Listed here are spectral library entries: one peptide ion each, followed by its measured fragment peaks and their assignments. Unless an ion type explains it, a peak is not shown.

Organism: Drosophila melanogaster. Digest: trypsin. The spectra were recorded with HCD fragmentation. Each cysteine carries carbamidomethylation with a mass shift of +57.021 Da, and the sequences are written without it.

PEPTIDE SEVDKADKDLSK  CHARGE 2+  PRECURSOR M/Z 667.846
129.1029 <65> = y1-H2O / 130.0870 <22> = y1-NH3 / 147.1136 <35> = y1 / 189.0878 <26> = a2 / 217.0829 <100> = b2 / 234.1459 <37> = y2 / 347.2299 <28> = y3 / 431.1793 <11> = b4
559.8103 <14> = y10^2 / 560.3126 <17> = y10^2 13C / 590.3528 <22> = y5 / 658.8391 <17> = precursor-H2O^2 / 705.3839 <14> = y6 / 745.3381 <9> = b7 / 758.4058 <9> = y7-H2O / 776.4197 <36> = y7
873.4288 <16> = b8 / 904.5082 <29> = y8 / 970.4439 <11> = b9-H2O / 988.4557 <10> = b9 / 1019.5368 <28> = y9 / 1101.5415 <11> = b10 / 1118.6050 <12> = y10
Confidence: high

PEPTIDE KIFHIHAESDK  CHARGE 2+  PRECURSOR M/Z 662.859
101.1081 <11> = a1 / 129.1030 <100> = y1-H2O / 130.0869 <23> = y1-NH3 / 147.1134 <32> = y1 / 242.1876 <10> = b2 / 270.1102 <12> = internal AES-H2O / 288.1200 <21> = internal AES / 349.1732 <25> = y3
389.2556 <17> = b3 / 398.2225 <15> = internal IFH / 498.3193 <11> = a4 / 526.3157 <16> = b4 / 549.2549 <27> = y5 / 611.4028 <12> = a5 / 639.4010 <27> = b5 / 686.3174 <63> = y6
799.4005 <46> = y7 / 936.4592 <44> = y8 / 976.5414 <14> = b8 / 1083.5228 <52> = y9 / 1196.6106 <24> = y10
Confidence: high